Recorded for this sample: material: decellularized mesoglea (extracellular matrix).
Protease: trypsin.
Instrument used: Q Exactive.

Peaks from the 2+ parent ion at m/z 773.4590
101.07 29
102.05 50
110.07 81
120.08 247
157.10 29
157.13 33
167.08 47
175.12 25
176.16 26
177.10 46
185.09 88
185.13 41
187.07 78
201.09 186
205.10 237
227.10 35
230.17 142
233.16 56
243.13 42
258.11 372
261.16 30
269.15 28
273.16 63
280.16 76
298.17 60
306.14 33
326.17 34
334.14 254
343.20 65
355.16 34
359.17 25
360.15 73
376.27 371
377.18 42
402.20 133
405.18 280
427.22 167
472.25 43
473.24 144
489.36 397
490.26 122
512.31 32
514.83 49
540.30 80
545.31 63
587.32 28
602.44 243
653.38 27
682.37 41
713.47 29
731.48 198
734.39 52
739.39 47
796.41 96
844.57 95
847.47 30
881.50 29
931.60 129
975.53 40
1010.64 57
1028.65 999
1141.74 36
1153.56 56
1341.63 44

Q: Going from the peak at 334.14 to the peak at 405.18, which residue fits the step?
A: For a gap of 71.04, the match is alanine (A), with residue mass 71.04.

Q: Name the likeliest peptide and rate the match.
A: FGEALPSLEILK(+229.16) (prob. 99%)

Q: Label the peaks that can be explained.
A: 102.05 is imm. E; 120.08 is imm. F; 157.10 is internal PS-CO; 157.13 is internal AL-CO; 167.08 is internal PS-H2O; 177.10 is a2; 185.09 is internal PS; 185.13 is internal AL; 187.07 is internal GE; 201.09 is internal EA; 205.10 is b2; 230.17 is intact tag; 243.13 is internal LE; 258.11 is internal GEA; 280.16 is internal LPS-H2O; 298.17 is internal LPS; 306.14 is a3; 334.14 is b3; 376.27 is y1; 377.18 is a4; 405.18 is b4; 427.22 is internal PSLE; 489.36 is y2; 514.83 is y7++; 540.30 is internal PSLEI; 602.44 is y3; 653.38 is internal PSLEIL; 713.47 is y4-H2O; 731.48 is y4; 844.57 is y5; 931.60 is y6; 1010.64 is y7-H2O; 1028.65 is y7; 1141.74 is y8

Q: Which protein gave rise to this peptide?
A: VWFA domain-containing protein (NEMVEDRAFT_v1g207953, A7S7E3), residues 1856 to 1867.